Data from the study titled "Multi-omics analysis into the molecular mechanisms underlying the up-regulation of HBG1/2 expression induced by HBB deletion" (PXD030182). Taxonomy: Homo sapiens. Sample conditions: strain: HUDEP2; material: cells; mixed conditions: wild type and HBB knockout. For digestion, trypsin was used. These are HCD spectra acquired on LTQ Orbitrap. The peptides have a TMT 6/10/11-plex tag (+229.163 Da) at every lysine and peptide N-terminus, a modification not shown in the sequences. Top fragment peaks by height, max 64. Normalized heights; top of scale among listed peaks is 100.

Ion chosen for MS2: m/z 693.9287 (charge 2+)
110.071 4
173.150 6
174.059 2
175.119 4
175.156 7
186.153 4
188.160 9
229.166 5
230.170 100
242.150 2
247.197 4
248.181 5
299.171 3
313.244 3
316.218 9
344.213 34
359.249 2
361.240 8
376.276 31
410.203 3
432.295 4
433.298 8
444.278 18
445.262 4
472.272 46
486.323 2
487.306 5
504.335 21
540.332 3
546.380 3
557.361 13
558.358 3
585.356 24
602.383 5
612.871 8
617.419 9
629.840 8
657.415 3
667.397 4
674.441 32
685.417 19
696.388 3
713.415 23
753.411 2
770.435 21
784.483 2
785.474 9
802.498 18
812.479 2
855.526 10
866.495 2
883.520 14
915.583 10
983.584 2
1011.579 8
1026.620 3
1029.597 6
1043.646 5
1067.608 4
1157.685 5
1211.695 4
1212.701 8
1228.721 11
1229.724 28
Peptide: NQLQGLQK
Confidence: very high, 99%
Other candidates: n/a
Formula: C55[13C]8H109N15[15N]2O17
Calculated mass: 1385.8396 Da
Error: +2.3 ppm
Intensity explained: 74%
Protein: Condensin-2 complex subunit G2 (NCAPG2, Q86XI2)
Species: Homo sapiens
Order not shown by the fragments: none
Ion assignments:
376.28	y1
504.34	y2
617.42	y3
674.44	y4
802.50	y5
915.58	y6
1043.65	y7
344.21	b1
472.27	b2
585.36	b3
713.42	b4
770.44	b5
883.52	b6
1011.58	b7
359.25	y1-NH3
486.32	y2-H2O
487.31	y2-NH3
657.42	y4-NH3
785.47	y5-NH3
1026.62	y7-NH3
696.39	b4-NH3
753.41	b5-NH3
866.50	b6-NH3
316.22	a1
444.28	a2
557.36	a3
855.53	a6
983.58	a7
685.42	precursor-NH3++
242.15	internal QL
299.17	internal LQG
230.17	tag ion